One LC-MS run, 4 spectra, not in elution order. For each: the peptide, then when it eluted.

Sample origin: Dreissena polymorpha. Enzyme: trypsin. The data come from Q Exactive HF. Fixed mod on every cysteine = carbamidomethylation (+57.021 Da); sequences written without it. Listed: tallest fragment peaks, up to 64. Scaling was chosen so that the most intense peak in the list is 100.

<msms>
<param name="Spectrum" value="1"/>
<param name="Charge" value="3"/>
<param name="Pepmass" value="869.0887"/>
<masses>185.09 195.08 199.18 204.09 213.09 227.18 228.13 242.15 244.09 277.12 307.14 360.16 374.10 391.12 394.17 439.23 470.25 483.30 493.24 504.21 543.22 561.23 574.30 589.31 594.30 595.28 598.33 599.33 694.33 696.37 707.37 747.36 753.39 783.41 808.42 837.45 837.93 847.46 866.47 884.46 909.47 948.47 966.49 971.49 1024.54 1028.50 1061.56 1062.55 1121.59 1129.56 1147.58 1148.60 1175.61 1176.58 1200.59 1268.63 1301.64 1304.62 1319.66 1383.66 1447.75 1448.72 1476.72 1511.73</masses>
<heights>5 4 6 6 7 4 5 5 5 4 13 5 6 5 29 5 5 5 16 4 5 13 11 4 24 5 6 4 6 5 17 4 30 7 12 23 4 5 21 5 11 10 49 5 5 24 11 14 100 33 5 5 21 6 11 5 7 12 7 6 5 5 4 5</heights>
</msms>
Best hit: LNVRN(deam)GQTSGFETAYGTTLTVSCK (prob. 98%)
Fragment assignments: 228.13 [b2], 277.12 [int. FE], 307.14 [y2], 394.17 [y3], 483.30 [b4], 493.24 [y4], 594.30 [y5], 598.33 [b5], 694.33 [b13-H2O++], 707.37 [y6], 783.41 [b7], 808.42 [y7], 884.46 [b8], 909.47 [y8], 948.47 [y9-H2O], 966.49 [y9], 971.49 [b9], 1028.50 [b10], 1129.56 [y10], 1200.59 [y11], 1301.64 [y12], 1304.62 [b12], 1448.72 [a14], 1476.72 [b14]
RT (min): 58.1

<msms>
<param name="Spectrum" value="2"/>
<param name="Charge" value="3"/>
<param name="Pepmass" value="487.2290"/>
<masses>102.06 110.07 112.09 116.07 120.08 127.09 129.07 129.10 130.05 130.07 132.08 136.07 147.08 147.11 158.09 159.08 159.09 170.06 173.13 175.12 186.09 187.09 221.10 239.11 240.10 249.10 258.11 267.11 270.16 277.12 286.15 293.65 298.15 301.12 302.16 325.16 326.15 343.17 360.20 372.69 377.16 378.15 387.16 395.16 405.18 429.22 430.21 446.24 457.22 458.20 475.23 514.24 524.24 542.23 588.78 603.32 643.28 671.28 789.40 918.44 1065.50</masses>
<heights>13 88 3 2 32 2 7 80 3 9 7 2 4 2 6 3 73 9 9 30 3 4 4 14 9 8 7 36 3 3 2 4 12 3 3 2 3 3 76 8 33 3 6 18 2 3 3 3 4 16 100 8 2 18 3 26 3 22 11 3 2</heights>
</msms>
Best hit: HEQFEWKN(deam)GQR (prob. 99%)
Fragment assignments: 102.06 [imm E], 110.07 [imm H], 112.09 [imm R-NH3], 120.08 [imm F], 158.09 [y1-NH3], 159.09 [imm W], 175.12 [y1], 186.09 [int. GQ], 239.11 [a2], 240.10 [int. EQ-H2O], 249.10 [b2-H2O], 258.11 [int. EQ], 267.11 [b2], 277.12 [int. FE], 286.15 [y2-NH3], 293.65 [y5-NH3++], 301.12 [int. N(deam)GQ], 302.16 [y5++], 343.17 [y3-NH3], 360.20 [y3], 377.16 [b3-H2O], 387.16 [int. EQF-H2O], 395.16 [b3], 405.18 [int. EQF], 430.21 [int. WKN(deam)], 457.22 [y4-H2O], 458.20 [y4-NH3], 475.23 [y4], 514.24 [a4], 542.23 [b4], 588.78 [y9-NH3++], 603.32 [y5], 643.28 [b10++], 671.28 [b5], 789.40 [y6], 918.44 [y7]
RT (min): 26.3

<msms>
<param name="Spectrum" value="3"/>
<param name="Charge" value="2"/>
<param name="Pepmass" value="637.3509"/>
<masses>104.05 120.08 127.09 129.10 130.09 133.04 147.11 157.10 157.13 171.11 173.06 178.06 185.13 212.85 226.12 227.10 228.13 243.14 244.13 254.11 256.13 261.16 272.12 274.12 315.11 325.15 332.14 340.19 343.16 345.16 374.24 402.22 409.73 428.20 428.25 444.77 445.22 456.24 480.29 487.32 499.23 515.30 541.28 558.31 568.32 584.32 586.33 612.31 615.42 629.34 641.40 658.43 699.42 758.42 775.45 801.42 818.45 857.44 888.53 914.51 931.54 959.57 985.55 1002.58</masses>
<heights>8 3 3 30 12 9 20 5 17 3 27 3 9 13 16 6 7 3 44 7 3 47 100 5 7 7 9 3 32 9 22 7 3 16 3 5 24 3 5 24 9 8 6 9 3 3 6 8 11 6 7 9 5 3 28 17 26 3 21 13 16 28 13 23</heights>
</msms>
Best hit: DGVALCK(carb)LINK (prob. 90%)
Fragment assignments: 129.10 [y1-H2O], 130.09 [y1-NH3], 133.04 [imm C(cam)], 147.11 [y1], 157.10 [int. GV], 157.13 [int. AL-CO], 171.11 [int. VA], 173.06 [b2], 185.13 [int. AL], 228.13 [int. IN], 243.14 [y2-H2O], 244.13 [a3], 254.11 [b3-H2O], 261.16 [y2], 272.12 [b3], 274.12 [int. LC], 325.15 [b4-H2O], 332.14 [int. CK(carb)], 343.16 [b4], 345.16 [int. ALC], 374.24 [y3], 409.73 [y6++], 428.25 [a5], 445.22 [int. LCK(carb)], 456.24 [b5], 487.32 [y4], 558.31 [int. LCK(carb)L], 641.40 [y5-NH3], 658.43 [y5], 801.42 [y6-NH3], 818.45 [y6], 914.51 [y7-NH3], 931.54 [y7], 985.55 [y8-NH3], 1002.58 [y8]
RT (min): 67.2

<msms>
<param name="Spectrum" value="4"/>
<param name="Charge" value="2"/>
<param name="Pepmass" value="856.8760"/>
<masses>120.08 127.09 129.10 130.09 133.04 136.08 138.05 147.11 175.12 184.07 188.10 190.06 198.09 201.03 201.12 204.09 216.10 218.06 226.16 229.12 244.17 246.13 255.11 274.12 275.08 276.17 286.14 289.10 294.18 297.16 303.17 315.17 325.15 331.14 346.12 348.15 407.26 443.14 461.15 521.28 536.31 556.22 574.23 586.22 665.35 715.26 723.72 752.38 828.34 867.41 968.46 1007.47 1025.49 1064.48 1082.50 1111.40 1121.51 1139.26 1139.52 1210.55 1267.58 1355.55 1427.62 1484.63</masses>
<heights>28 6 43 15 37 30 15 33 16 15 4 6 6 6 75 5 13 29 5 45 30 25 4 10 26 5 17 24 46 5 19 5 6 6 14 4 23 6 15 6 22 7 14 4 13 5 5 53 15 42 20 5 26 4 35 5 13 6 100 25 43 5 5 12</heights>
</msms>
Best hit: DLGCGAGGGTN(deam)SEEIFK (prob. 99%)
Fragment assignments: 120.08 [imm F], 129.10 [y1-H2O], 130.09 [y1-NH3], 133.04 [imm C(cam)], 147.11 [y1], 190.06 [int. GC-CO], 198.09 [int. GGT-H2O], 201.12 [a2], 216.10 [int. GGT], 218.06 [int. GC], 229.12 [b2], 275.08 [int. GCG], 276.17 [y2-H2O], 286.14 [b3], 289.10 [int. CGA], 294.18 [y2], 331.14 [int. LGC], 346.12 [int. GCGA], 407.26 [y3], 461.15 [int. N(deam)SEE], 536.31 [y4], 574.23 [b6], 665.35 [y5], 752.38 [y6], 867.41 [y7], 968.46 [y8], 1007.47 [y9-H2O], 1025.49 [y9], 1064.48 [y10-H2O], 1082.50 [y10], 1121.51 [y11-H2O], 1139.52 [y11], 1210.55 [y12], 1267.58 [y13], 1427.62 [y14], 1484.63 [y15]
RT (min): 58.9